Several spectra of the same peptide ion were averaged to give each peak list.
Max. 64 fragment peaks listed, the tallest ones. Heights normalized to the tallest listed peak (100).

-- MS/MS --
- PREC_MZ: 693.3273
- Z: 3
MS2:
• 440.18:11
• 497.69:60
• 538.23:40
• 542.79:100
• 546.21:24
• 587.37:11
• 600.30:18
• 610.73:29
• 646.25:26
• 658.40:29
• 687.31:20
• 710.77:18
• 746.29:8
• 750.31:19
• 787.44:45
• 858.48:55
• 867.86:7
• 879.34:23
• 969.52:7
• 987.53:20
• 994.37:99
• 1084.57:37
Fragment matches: b7++ 440.18; b8++ 497.69; b4+ 538.23; y10++ 542.79; b9++ 546.21; y5+ 587.37; y11++ 600.30; b10++ 610.73; b11++ 646.25; y6+ 658.40; precursor-H2O+++ 687.31; b12++ 710.77; b13++ 746.29; b6+ 750.31; y7+ 787.44; y8+ 858.48; b7+ 879.34; y9-H2O+ 969.52; y9+ 987.53; b8+ 994.37; y10+ 1084.57
Candidates, best first: {"RHEDPDEDPEAEAELVVK": 0.99}
Elemental formula: C87H136N24O35; Theoretical neutral mass: 2076.9600 Da; Explained intensity: 99%; Backbone bonds with an ion: 9 of 17; Residues whose order the peaks leave open: R1-D4, P5-D6, E14-K18

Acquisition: The sample under study is from Zea mays. MS2 fragmentation method: CID.